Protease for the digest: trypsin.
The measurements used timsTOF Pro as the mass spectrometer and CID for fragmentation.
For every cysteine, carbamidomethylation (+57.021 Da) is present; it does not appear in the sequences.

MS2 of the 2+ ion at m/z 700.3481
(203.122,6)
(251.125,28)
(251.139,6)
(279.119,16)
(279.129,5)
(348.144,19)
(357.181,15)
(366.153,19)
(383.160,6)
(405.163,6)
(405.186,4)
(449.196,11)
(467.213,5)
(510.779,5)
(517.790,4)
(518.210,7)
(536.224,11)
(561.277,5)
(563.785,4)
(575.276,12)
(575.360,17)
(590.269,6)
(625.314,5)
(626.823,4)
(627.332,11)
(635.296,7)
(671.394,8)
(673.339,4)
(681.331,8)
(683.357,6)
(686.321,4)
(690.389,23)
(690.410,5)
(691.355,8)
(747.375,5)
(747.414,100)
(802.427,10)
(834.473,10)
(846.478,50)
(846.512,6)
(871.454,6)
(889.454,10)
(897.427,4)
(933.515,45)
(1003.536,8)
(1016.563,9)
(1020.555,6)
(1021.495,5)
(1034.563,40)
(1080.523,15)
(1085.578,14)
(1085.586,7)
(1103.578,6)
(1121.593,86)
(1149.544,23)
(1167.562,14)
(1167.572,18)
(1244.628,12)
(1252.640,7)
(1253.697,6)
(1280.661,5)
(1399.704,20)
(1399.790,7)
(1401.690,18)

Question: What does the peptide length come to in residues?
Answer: The peptide is 13 residues long.

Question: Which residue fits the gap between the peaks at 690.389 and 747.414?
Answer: Delta = 57.025; match: glycine (G) (residue mass 57.021).

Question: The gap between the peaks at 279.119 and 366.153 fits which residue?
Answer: They sit 87.034 apart, and that matches serine (S) (residue mass 87.032).

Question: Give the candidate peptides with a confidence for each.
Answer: FMSTSVGDRVSIT
Match probability: 0.99

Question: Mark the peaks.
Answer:
575.36  y5
690.39  y6
747.41  y7
846.48  y8
933.52  y9
1034.56  y10
517.79  y10^2
1121.59  y11
1252.64  y12
626.82  y12^2
279.12  b2
366.15  b3
1080.52  b10
1167.56  b11
1280.66  b12
1103.58  y11-18
348.14  b3-18
449.20  b4-18
536.22  b5-18
635.30  b6-18
1149.54  b11-18
575.28  b11-18^2
251.13  a2
691.36  precursor-18^2
1399.70  precursor

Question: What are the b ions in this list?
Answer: b2, b3, b10, b11 and b12.

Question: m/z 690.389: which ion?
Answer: The peak at m/z 690.389 is the ion y6, which here means the last 6 residues (DRVSIT), charge 1+.